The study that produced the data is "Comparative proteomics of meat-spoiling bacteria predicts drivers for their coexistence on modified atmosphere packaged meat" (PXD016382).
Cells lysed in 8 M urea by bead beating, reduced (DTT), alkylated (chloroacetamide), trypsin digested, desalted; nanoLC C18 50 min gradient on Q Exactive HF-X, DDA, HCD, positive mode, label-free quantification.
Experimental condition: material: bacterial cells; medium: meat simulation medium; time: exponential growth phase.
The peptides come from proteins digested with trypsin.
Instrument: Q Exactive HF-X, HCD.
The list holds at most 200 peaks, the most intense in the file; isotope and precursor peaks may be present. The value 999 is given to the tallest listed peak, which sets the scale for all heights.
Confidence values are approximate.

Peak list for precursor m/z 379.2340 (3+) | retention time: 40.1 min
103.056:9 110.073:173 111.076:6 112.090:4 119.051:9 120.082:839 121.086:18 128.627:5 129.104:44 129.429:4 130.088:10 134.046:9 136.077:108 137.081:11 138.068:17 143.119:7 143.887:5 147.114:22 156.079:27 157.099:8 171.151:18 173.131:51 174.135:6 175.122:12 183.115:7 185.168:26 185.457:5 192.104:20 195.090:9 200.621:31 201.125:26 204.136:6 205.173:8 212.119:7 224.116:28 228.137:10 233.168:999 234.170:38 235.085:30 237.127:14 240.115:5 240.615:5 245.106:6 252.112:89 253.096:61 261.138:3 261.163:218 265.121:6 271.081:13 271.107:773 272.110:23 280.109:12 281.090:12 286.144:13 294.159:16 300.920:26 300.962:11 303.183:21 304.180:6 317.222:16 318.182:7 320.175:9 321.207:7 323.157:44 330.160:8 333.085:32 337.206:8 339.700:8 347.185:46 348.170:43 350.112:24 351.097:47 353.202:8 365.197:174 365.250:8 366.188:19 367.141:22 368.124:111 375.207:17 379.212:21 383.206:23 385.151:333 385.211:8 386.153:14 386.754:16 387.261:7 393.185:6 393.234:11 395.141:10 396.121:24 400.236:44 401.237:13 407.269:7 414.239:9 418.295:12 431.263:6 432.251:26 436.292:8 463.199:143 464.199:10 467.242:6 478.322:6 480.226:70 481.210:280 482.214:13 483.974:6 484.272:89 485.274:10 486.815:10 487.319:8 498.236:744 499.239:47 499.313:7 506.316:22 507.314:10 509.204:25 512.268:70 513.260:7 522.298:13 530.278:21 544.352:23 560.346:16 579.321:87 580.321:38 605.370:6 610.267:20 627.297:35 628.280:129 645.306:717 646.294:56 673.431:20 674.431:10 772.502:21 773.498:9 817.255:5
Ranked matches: {"YTVVLKN[Deamidated]GLK": "80%", "something unlisted": "20%"}
Neutral mass: 1134.680 Da
Annotated peaks: 147.114 y1, 317.222 y3, 432.251 y4, 560.346 y5, 673.431 y6, 772.502 y7, 386.754 y7++, 436.292 y8++, 486.815 y9++, 265.121 b2, 129.104 y1-H2O, 130.088 y1-NH3, 414.239 y4-H2O, 237.127 a2, 136.077 immonium Y, 137.081 immonium Y M+1, 487.319 y9++ M+1, 674.431 y6 M+1